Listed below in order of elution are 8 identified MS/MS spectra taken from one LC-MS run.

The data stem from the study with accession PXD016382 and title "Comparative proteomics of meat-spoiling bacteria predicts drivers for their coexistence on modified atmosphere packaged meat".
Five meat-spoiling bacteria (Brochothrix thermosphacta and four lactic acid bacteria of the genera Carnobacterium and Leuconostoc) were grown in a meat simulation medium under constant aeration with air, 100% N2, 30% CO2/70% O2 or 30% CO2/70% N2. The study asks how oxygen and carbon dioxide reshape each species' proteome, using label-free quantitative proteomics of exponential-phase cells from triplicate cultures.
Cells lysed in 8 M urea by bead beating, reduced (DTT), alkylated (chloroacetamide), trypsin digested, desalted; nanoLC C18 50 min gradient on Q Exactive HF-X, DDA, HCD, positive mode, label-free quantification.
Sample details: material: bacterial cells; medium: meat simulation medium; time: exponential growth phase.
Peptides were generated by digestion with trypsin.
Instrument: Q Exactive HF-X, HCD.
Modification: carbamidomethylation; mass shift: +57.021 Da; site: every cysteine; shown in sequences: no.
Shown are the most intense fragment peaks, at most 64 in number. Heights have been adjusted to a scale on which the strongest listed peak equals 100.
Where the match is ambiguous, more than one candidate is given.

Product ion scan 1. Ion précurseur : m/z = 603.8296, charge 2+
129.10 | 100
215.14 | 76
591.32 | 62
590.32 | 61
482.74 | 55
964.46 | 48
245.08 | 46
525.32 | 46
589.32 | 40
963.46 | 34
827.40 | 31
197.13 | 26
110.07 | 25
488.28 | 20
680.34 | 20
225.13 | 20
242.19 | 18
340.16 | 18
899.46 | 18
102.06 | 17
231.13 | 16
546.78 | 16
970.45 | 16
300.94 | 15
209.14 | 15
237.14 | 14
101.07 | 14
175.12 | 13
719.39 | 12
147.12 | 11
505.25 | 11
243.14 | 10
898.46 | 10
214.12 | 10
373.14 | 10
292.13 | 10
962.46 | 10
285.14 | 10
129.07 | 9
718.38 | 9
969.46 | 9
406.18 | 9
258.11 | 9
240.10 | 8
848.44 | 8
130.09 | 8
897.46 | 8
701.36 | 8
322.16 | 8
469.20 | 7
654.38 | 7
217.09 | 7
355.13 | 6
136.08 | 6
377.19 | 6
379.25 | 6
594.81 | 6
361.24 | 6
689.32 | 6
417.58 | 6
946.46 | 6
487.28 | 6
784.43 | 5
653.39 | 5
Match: IKHFFEQEK as its M+1 isotope
Chance of being right: 99%
PTMs: none
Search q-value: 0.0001
Observed mass: 1205.645 Da (M+1 peak)
Order taken from the database: F5-E8
Fragment ions: [(101.07, "Q immonium"), (102.06, "E immonium"), (110.07, "H immonium"), (129.10, "y1-18"), (130.09, "y1-17"), (147.12, "y1"), (242.19, "b2"), (361.24, "b3-18"), (379.25, "b3"), (482.74, "y7^2"), (546.78, "y8^2"), (594.81, "precursor-17^2"), (680.34, "y5"), (784.43, "b6-18"), (827.40, "y6"), (946.46, "y7-18"), (964.46, "y7")]

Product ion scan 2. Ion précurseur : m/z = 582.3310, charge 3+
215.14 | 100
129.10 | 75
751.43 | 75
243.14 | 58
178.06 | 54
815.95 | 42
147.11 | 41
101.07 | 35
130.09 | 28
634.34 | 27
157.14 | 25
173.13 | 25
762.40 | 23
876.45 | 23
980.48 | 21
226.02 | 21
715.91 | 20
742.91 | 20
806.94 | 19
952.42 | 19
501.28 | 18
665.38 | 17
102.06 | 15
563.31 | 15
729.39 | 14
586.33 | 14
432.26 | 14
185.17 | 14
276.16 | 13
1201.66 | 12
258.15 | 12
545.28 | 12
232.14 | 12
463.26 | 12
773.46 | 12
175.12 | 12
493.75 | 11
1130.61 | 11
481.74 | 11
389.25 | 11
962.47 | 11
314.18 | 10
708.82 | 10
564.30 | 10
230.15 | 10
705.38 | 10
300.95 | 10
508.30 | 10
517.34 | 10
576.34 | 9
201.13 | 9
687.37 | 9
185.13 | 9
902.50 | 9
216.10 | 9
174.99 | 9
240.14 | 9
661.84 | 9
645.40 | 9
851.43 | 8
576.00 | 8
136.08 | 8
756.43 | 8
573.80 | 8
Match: LEATKADLEQQKLEK as its M+1 isotope
Chance of being right: 99%
PTMs: none
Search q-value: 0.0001
Observed mass: 1743.971 Da (M+1 peak)
Order taken from the database: A6-D7
Fragment ions: [(101.07, "Q immonium"), (102.06, "E immonium"), (129.10, "y1-18"), (130.09, "y1-17"), (147.11, "y1"), (215.14, "a2"), (230.15, "internal-TK"), (243.14, "b2"), (258.15, "y2-18"), (276.16, "y2"), (314.18, "b3"), (389.25, "y3"), (501.28, "y13^3"), (508.30, "y8^2"), (517.34, "y4"), (576.00, "precursor-18^3"), (645.40, "y5"), (665.38, "y11^2"), (715.91, "y12^2"), (729.39, "b7"), (742.91, "y13-17^2"), (751.43, "y13^2"), (756.43, "y6-17"), (773.46, "y6"), (806.94, "y14-18^2"), (815.95, "y14^2"), (902.50, "y7"), (1201.66, "y10")]

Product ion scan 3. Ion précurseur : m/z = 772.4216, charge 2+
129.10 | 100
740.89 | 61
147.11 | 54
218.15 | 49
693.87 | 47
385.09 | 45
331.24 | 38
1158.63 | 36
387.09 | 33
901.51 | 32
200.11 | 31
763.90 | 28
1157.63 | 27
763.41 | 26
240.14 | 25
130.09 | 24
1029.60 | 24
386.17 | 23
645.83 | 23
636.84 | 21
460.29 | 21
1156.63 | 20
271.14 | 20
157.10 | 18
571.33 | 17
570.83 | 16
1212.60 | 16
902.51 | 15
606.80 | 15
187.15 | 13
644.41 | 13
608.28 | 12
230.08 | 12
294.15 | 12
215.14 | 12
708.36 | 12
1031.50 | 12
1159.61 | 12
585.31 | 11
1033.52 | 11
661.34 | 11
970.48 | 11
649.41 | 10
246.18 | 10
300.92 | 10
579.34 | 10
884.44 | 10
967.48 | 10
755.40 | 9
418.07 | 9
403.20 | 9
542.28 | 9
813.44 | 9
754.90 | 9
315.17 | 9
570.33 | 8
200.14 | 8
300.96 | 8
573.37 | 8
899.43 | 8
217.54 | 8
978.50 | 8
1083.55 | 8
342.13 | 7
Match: GVNDQKEQALELAK as its M+1 isotope
Chance of being right: 99%
PTMs: none
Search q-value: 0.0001
Observed mass: 1542.829 Da (M+1 peak)
Order taken from the database: G1-V2, E7-Q8
Fragment ions: [(129.10, "a2"), (130.09, "y1-17"), (147.11, "y1"), (157.10, "b2"), (200.11, "internal-QA"), (200.14, "y2-18"), (218.15, "y2"), (230.08, "internal-ND"), (271.14, "b3"), (331.24, "y3"), (386.17, "b4"), (460.29, "y4"), (542.28, "b10^2"), (570.33, "y10-18^2"), (570.83, "y10-17^2"), (571.33, "y10-17^2 iso1"), (573.37, "y5"), (579.34, "y10^2"), (606.80, "b11^2"), (644.41, "y6"), (693.87, "y12^2"), (763.41, "precursor-17^2"), (763.90, "precursor-17^2 iso1"), (899.43, "b8"), (901.51, "y8"), (970.48, "b9"), (1029.60, "y9"), (1083.55, "b10"), (1212.60, "b11")]

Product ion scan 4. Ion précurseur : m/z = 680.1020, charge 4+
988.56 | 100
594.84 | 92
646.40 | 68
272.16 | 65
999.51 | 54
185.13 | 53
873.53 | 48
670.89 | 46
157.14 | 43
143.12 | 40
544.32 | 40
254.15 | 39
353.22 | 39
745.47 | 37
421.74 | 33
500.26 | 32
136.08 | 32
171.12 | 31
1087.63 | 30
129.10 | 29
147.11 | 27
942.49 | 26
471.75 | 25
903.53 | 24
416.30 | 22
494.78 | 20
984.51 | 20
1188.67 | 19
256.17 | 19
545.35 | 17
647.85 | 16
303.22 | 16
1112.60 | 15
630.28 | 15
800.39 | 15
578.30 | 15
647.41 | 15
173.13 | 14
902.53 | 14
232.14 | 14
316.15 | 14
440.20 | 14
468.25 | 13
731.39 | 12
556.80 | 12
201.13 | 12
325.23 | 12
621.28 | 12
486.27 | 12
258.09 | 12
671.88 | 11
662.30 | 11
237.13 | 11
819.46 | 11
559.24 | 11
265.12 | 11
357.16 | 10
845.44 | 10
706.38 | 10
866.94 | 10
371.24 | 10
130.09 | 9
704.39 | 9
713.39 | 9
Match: IAAVAKEDGEPCVTYIGPNGAGHYVK as its M+1 isotope
Chance of being right: 90%
PTMs: only the fixed ones
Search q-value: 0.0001
Observed mass: 2716.379 Da (M+1 peak)
Order taken from the database: I1-A2, V4-E10, P11-Y15, G20-V25
Fragment ions: [(129.10, "y1-18"), (130.09, "y1-17"), (136.08, "Y immonium"), (147.11, "y1"), (157.14, "a2"), (185.13, "b2"), (256.17, "b3"), (357.16, "internal-PCV"), (471.75, "y9^2"), (500.26, "y10^2"), (556.80, "y11^2"), (578.30, "y16^3"), (621.28, "internal-PCVTY"), (731.39, "y7"), (845.44, "y8"), (866.94, "y16^2"), (942.49, "y9"), (984.51, "b10"), (999.51, "y10"), (1112.60, "y11")]

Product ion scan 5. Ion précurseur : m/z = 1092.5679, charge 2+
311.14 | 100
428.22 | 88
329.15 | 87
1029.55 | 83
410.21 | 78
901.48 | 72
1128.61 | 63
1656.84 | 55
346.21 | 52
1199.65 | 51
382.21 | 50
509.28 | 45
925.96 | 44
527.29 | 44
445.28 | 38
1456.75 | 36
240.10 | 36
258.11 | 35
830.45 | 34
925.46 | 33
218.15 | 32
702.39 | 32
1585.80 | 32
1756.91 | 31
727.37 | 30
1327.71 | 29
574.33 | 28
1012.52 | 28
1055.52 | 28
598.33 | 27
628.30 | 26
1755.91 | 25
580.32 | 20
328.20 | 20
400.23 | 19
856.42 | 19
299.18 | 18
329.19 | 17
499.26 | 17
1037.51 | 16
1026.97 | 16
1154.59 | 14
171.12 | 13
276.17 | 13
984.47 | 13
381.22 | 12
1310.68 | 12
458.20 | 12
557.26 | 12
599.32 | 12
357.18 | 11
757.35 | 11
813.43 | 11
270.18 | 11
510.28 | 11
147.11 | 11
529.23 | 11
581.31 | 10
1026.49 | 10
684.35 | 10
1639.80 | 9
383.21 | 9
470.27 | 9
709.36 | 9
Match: EQAVVAEEQAVQAQQEVQAK as its M+1 isotope
Chance of being right: 99%
PTMs: none
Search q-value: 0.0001
Observed mass: 2183.121 Da (M+1 peak)
Order taken from the database: E1-Q2
Fragment ions: [(147.11, "y1"), (171.12, "internal-AV"), (218.15, "y2"), (240.10, "b2-18"), (258.11, "b2"), (270.18, "internal-AVV"), (299.18, "internal-QAV"), (311.14, "b3-18"), (328.20, "y3-18"), (329.15, "b3"), (329.19, "y3-17"), (346.21, "y3"), (357.18, "internal-QEV"), (410.21, "b4-18"), (428.22, "b4"), (445.28, "y4"), (458.20, "internal-AEEQ"), (509.28, "b5-18"), (527.29, "b5"), (574.33, "y5"), (580.32, "b6-18"), (598.33, "b6"), (702.39, "y6"), (709.36, "b7-18"), (727.37, "b7"), (830.45, "y7"), (856.42, "b8"), (901.48, "y8"), (984.47, "b9"), (1012.52, "y9-17"), (1029.55, "y9"), (1037.51, "b10-18"), (1055.52, "b10"), (1128.61, "y10"), (1154.59, "b11"), (1199.65, "y11"), (1310.68, "y12-17"), (1327.71, "y12"), (1456.75, "y13"), (1585.80, "y14"), (1639.80, "y15-17"), (1656.84, "y15"), (1755.91, "y16"), (1756.91, "y16 iso1")]

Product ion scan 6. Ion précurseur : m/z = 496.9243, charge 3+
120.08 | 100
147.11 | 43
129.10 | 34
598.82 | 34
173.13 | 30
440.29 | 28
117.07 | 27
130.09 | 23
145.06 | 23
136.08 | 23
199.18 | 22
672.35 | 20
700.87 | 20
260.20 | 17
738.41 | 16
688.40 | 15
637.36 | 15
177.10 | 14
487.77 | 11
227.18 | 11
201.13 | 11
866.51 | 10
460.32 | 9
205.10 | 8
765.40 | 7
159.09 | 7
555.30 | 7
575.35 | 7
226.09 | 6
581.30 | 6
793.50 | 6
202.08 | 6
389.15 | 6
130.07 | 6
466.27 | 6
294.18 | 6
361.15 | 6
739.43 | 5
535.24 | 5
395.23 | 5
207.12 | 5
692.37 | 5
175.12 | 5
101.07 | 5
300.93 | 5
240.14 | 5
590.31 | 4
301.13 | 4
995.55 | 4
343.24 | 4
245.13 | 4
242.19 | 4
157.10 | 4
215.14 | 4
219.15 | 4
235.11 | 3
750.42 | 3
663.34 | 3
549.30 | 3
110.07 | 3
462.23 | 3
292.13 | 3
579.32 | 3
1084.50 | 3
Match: SGFSNEKYDSLLK as its M+1 isotope
Chance of being right: 99%
PTMs: none
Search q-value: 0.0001
Observed mass: 1487.751 Da (M+1 peak)
Order taken from the database: S10-L11
Fragment ions: [(117.07, "a2"), (120.08, "F immonium"), (129.10, "y1-18"), (130.09, "y1-17"), (136.08, "Y immonium"), (145.06, "b2"), (147.11, "y1"), (173.13, "internal-SL-28"), (177.10, "internal-GF-28"), (199.18, "internal-LL-28"), (201.13, "internal-SL"), (202.08, "internal-SN"), (205.10, "internal-GF"), (207.12, "internal-FS-28"), (227.18, "internal-LL"), (235.11, "internal-FS"), (242.19, "y2-18"), (260.20, "y2"), (292.13, "b3"), (361.15, "b4-18"), (460.32, "y4"), (555.30, "y9^2"), (575.35, "y5"), (590.31, "y10-17^2"), (598.82, "y10^2"), (663.34, "y11-18^2"), (672.35, "y11^2"), (700.87, "y12^2"), (738.41, "y6"), (866.51, "y7"), (995.55, "y8")]

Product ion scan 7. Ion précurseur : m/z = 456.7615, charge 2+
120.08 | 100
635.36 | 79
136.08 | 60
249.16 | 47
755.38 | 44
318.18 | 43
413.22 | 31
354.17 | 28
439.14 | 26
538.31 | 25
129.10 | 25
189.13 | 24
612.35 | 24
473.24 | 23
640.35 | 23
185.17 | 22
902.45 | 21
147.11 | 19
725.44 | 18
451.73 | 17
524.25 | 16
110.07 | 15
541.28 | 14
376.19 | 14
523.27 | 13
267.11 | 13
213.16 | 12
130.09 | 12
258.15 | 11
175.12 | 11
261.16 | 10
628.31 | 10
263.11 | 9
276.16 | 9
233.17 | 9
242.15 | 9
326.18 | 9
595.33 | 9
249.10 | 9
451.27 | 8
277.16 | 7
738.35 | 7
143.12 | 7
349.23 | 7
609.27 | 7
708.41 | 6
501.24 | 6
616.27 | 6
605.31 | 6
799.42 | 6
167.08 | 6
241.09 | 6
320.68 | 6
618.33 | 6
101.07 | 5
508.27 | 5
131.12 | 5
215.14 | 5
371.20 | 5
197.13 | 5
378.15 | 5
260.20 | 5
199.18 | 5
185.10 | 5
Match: LYPSLYR as its M+1 isotope
Chance of being right: 90%
PTMs: none
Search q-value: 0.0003
Observed mass: 911.508 Da (M+1 peak)
Order taken from the database: L1-Y2, L5-Y6
Fragment ions: [(136.08, "Y immonium"), (175.12, "y1"), (249.16, "a2"), (277.16, "b2"), (318.18, "y5^2"), (451.27, "y3"), (538.31, "y4"), (618.33, "y5-17"), (635.36, "y5")]

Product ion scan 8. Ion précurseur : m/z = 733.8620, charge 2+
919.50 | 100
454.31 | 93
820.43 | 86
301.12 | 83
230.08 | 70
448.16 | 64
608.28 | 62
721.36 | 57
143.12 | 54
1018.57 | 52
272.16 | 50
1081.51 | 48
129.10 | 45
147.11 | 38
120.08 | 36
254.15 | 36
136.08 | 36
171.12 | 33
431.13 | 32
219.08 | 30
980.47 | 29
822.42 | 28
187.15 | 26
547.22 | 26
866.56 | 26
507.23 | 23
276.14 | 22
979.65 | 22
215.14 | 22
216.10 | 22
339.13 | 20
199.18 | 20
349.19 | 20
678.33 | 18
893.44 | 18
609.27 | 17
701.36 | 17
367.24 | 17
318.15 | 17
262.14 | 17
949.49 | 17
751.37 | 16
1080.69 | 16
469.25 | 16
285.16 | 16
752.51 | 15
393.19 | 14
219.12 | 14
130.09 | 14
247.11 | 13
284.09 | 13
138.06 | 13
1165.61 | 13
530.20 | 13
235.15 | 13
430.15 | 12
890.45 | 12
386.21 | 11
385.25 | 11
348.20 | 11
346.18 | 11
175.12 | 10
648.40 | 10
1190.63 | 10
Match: DNAM(ox)VVVITNMDK as its M+1 isotope
Chance of being right: 99%
PTMs: oxidation on M4
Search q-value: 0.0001
Observed mass: 1465.709 Da (M+1 peak)
Order taken from the database: D1-N2
Fragment ions: [(129.10, "y1-18"), (130.09, "y1-17"), (147.11, "y1"), (187.15, "internal-IT-28"), (215.14, "internal-IT"), (216.10, "internal-TN"), (219.08, "internal-AM(ox)"), (219.12, "internal-M(ox)V-28"), (230.08, "b2"), (247.11, "internal-M(ox)V"), (262.14, "y2"), (284.09, "b3-17"), (301.12, "b3"), (318.15, "internal-AM(ox)V"), (346.18, "internal-M(ox)VV"), (393.19, "y3"), (430.15, "b4-18"), (431.13, "b4-17"), (448.16, "b4"), (507.23, "y4"), (530.20, "b5-17"), (547.22, "b5"), (608.28, "y5"), (701.36, "precursor-64^2"), (721.36, "y6"), (820.43, "y7"), (919.50, "y8"), (1018.57, "y9"), (1165.61, "y10")]